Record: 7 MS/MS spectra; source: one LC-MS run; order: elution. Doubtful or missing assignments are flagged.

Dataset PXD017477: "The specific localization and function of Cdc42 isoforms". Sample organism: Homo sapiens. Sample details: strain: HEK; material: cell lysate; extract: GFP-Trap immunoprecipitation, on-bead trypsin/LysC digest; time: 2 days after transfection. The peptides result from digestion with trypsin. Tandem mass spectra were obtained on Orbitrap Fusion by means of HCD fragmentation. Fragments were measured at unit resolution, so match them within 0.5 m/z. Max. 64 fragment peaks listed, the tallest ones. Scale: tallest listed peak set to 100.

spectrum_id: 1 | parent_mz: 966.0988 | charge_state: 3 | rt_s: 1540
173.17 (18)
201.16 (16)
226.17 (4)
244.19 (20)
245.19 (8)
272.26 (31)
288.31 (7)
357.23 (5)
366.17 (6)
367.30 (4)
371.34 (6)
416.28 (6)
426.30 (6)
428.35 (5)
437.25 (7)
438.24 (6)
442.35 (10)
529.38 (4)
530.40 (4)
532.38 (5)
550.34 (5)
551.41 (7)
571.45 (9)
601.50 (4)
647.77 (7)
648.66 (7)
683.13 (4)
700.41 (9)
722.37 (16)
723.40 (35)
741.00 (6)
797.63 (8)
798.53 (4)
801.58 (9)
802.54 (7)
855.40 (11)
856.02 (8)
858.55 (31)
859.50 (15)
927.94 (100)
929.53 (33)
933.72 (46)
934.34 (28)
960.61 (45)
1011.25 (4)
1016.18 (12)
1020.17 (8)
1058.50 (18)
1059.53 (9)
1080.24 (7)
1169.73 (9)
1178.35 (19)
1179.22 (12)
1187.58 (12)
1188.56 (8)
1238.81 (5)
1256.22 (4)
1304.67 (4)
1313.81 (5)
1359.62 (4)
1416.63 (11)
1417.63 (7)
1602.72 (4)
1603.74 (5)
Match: SLSS(ph)SPVKKANDGEGGDEEAGTEEAVPR
How sure: weak, 50%
Other possibilities: SLSSS(ph)PVKKANDGEGGDEEAGTEEAVPR (weak, 45%); SLS(ph)SSPVKKANDGEGGDEEAGTEEAVPR (very weak, 5%)
Observed mass: 2895.275 Da
Interpreted peaks, taking the likeliest candidate: {"a2": 173.17, "b2": 201.16, "y2": 272.26, "b3": 288.31, "b4-H3PO4": 357.23, "y3": 371.34, "b4-H2O": 437.25, "y4": 442.35, "y5": 571.45, "y6": 700.41, "b14²⁺": 741.00, "y7": 801.58, "b17²⁺": 855.40, "y8": 858.55, "y9": 929.53, "p-H3PO4³⁺": 933.72, "y20²⁺": 1016.18, "b20²⁺": 1020.17, "y10": 1058.50, "y10+i": 1059.53, "y21²⁺": 1080.24, "y23²⁺": 1178.35, "y11": 1187.58, "y11+i": 1188.56, "y25-H3PO4²⁺": 1256.22, "y13": 1359.62, "y14": 1416.63, "y14+i": 1417.63, "y16": 1602.72, "y16+i": 1603.74}

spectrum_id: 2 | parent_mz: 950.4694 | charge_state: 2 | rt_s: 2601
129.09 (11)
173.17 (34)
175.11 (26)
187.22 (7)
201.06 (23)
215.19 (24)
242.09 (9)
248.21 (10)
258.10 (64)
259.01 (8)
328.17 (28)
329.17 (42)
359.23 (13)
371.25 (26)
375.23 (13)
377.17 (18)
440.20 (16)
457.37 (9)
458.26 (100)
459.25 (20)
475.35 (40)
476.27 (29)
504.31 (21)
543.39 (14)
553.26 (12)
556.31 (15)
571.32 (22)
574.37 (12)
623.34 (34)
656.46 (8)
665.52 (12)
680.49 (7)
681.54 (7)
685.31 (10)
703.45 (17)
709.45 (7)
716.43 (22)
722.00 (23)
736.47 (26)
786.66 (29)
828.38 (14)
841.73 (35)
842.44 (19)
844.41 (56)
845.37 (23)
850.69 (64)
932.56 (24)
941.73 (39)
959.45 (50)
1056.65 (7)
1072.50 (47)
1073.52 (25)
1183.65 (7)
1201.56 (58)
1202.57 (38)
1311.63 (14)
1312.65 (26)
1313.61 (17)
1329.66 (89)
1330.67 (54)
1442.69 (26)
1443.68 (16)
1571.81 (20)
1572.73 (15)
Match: SIQEIQELDKD(-h2o)DESLR
How sure: weak, 45%
Other possibilities: SIQEIQELDKDD(-h2o)ESLR (weak, 45%)
Observed mass: 1898.924 Da
Interpreted peaks, taking the likeliest candidate: {"a2": 173.17, "y1": 175.11, "b2": 201.06, "b3": 329.17, "y3": 375.23, "b4-H2O": 440.20, "b4": 458.26, "b4+i": 459.25, "y4": 504.31, "a5": 543.39, "b5-H2O": 553.26, "b5": 571.32, "y11-H2O²⁺": 656.46, "y11²⁺": 665.52, "b6-H2O": 681.54, "y6": 716.43, "y12²⁺": 722.00, "y13²⁺": 786.66, "b7": 828.38, "y7": 844.41, "y7+i": 845.37, "y14²⁺": 850.69, "p-H2O²⁺": 941.73, "y8": 959.45, "b9": 1056.65, "y9": 1072.50, "y9+i": 1073.52, "y10-H2O": 1183.65, "y10": 1201.56, "y10+i": 1202.57, "y11-H2O": 1311.63, "y11-NH3": 1312.65, "y11-NH3+i": 1313.61, "y11": 1329.66, "y11+i": 1330.67, "y12": 1442.69, "y12+i": 1443.68, "y13": 1571.81, "y13+i": 1572.73}

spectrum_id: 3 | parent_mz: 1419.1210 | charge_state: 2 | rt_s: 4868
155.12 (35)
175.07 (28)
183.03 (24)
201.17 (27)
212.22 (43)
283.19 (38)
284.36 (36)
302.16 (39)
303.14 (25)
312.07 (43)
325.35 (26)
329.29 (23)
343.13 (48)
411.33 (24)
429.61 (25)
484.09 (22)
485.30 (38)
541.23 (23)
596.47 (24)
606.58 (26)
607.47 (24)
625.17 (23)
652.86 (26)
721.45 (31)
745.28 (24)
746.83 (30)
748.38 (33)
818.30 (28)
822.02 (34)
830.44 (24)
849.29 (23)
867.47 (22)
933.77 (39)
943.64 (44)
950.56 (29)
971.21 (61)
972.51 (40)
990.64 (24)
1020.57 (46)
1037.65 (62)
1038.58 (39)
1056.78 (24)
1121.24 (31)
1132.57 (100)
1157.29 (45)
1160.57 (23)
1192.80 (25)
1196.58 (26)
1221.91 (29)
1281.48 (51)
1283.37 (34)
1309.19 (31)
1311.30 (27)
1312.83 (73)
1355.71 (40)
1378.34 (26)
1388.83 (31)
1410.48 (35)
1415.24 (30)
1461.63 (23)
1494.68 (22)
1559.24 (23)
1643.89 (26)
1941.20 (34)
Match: YPSFTSSGSCSSMSDPGLNTGGWNIAGR with an M+1 precursor
How sure: weak, 60%
Observed mass: 2836.227 Da (M+1 peak)
Interpreted peaks: {"y1": 175.07, "b5": 596.47, "y8": 830.44, "y23²⁺": 1121.24, "y13": 1312.83, "p-NH3²⁺": 1410.48}

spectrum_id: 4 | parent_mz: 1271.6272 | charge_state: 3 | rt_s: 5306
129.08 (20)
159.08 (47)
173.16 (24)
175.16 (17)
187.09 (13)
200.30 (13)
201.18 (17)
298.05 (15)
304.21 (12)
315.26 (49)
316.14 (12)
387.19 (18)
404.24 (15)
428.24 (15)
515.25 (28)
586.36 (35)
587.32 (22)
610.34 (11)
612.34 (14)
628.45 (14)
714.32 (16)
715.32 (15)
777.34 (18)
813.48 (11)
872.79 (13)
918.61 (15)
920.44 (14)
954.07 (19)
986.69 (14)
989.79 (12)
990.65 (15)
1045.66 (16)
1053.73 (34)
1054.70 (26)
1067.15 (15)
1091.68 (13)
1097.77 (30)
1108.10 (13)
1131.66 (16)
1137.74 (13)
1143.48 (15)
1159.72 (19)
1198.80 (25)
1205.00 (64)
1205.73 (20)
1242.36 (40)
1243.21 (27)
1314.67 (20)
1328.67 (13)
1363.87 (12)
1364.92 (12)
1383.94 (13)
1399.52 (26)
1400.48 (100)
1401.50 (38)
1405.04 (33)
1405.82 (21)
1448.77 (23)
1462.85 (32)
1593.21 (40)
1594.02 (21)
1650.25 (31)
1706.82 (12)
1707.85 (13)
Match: TVWQLSDSSPIDHLNFHKPDFSELTLNGSLEER with an M+1 precursor
How sure: moderate, 75%
Other possibilities: TVWQLSDSSPIDHLNFHKPDFSELTLN(deam)GSLEER (very weak, 5%); TVWQLSDSSPIDHLN(deam)FHKPDFSELTLNGSLEER (very weak, 5%)
Observed mass: 3811.860 Da (M+1 peak)
Interpreted peaks, taking the likeliest candidate: {"W immonium": 159.08, "a2": 173.16, "y1": 175.16, "b2": 201.18, "y2": 304.21, "b3": 387.19, "b4": 515.25, "b5-H2O": 610.34, "y16³⁺": 612.34, "b5": 628.45, "b7-NH3": 813.48, "y17²⁺": 986.69, "b17²⁺": 989.79, "b18²⁺": 1053.73, "y19-H2O²⁺": 1108.10, "y10": 1131.66, "b20²⁺": 1159.72, "y31³⁺": 1205.00, "y21²⁺": 1242.36, "y24²⁺": 1405.04, "y28²⁺": 1593.21, "y15": 1706.82, "y15+i": 1707.85}

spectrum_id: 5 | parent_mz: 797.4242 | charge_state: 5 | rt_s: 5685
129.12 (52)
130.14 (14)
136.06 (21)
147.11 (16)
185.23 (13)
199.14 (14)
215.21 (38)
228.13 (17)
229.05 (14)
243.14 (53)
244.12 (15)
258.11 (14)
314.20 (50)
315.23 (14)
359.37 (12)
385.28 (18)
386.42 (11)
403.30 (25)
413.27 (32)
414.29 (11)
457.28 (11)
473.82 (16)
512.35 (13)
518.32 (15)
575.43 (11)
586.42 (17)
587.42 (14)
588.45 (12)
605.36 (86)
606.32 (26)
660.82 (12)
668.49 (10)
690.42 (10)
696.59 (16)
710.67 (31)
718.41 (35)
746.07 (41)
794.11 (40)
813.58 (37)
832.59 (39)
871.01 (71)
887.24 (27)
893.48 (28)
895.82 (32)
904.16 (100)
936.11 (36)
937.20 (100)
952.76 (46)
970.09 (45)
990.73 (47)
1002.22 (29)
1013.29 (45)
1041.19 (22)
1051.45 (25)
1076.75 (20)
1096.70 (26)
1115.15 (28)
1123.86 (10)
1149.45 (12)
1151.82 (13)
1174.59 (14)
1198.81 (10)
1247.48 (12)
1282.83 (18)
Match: LEAVVKDLIDEGHAATQLVNQLHDVVVENNLSDKQK with an M+1 precursor
How sure: moderate, 80%
Observed mass: 3982.085 Da (M+1 peak)
Interpreted peaks: {"y1-H2O": 129.12, "y1": 147.11, "a2": 215.21, "b2": 243.14, "b3": 314.20, "y3-H2O or a4": 385.28, "y3": 403.30, "b4": 413.27, "b4+i": 414.29, "y8²⁺": 473.82, "b5": 512.35, "y4": 518.32, "y5": 605.36, "y5+i": 606.32, "b19³⁺": 668.49, "b13²⁺": 710.67, "y6": 718.41, "b14²⁺": 746.07, "y7 or b23³⁺": 832.59, "b24³⁺": 871.01, "b25³⁺": 904.16, "b26³⁺": 937.20, "b18²⁺": 952.76, "b27³⁺": 970.09, "y17²⁺": 990.73, "b19²⁺": 1002.22, "b28³⁺": 1013.29, "y29³⁺": 1076.75, "b10": 1096.70, "y20-H2O²⁺ or y31-H2O³⁺": 1151.82, "y10": 1174.59}

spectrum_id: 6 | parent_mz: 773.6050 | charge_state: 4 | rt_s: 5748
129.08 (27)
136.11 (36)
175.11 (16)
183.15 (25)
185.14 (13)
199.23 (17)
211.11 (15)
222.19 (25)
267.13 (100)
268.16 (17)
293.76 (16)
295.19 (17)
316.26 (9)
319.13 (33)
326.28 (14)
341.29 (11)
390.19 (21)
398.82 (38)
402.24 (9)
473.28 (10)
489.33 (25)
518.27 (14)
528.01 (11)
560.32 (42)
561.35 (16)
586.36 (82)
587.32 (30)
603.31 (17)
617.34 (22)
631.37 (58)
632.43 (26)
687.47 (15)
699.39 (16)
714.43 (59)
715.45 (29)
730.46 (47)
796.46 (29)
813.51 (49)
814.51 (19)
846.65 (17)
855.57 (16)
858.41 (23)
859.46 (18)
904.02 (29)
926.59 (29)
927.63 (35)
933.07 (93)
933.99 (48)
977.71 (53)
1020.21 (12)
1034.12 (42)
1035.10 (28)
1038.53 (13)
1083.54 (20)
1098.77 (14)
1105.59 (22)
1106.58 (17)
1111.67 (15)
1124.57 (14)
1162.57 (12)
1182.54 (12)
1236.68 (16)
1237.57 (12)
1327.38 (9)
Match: MYPIDFEKDDDSNFHMDFIVAASNLR with an M+1 precursor
How sure: strong, 90%
Formula: C137H200N34O44S2; Matched intensity: 39%; Observed mass: 3090.391 Da (M+1 peak); Order taken from the database: M1-Y2, P3-F6, E7-K8, D9-F14, D17-F18, N24-L25
Interpreted peaks: {"Y immonium": 136.11, "y1": 175.11, "a2": 267.13, "b2": 295.19, "y6²⁺": 316.26, "y3": 402.24, "y4": 489.33, "y5": 560.32, "y5+i": 561.35, "y6": 631.37, "y6+i": 632.43, "y12²⁺": 687.47, "y7": 730.46, "b15²⁺": 927.63, "y24³⁺": 933.07, "y18²⁺": 1034.12, "y10": 1105.59, "y10+i": 1106.58, "b18²⁺": 1124.57, "y20²⁺": 1162.57, "y11": 1236.68}

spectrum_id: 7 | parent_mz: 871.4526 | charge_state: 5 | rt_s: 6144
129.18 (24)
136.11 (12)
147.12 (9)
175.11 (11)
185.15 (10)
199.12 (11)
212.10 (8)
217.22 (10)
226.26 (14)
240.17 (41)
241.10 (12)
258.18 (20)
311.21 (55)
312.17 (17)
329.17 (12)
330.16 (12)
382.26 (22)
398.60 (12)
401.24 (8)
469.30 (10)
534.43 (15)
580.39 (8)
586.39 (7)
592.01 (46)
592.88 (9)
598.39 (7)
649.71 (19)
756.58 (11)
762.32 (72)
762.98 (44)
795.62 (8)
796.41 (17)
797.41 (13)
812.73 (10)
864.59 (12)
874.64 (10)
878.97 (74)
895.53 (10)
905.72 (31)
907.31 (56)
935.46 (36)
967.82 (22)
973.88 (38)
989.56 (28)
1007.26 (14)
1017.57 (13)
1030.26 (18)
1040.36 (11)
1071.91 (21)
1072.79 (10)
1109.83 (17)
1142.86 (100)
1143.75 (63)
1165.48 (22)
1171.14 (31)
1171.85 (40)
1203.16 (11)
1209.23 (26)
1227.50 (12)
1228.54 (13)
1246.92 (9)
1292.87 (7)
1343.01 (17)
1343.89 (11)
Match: EQAASELIGQLYDHITEAVPQLHGEVLLDDRTHLTIGNR with an M+1 precursor
How sure: weak, 55%
Other possibilities: EQAASELIGQLYDHITEAVPQLHGEVLLDDRTHLTIGN(deam)R (very weak, 30%)
Observed mass: 4352.227 Da (M+1 peak)
Interpreted peaks, taking the likeliest candidate: {"Y immonium": 136.11, "y1": 175.11, "b2-H2O": 240.17, "b2": 258.18, "b3-H2O": 311.21, "b3": 329.17, "b4-H2O": 382.26, "b5-H2O": 469.30, "y9²⁺": 534.43, "y10²⁺": 592.01, "b6-H2O": 598.39, "y20³⁺ or y13²⁺": 762.32, "y24³⁺": 895.53, "y17²⁺": 973.88, "y27³⁺": 1017.57, "y18²⁺": 1030.26, "y28³⁺": 1071.91, "y20²⁺": 1142.86, "y31³⁺": 1171.14, "b33³⁺ or y22²⁺": 1227.50, "y24²⁺": 1343.01}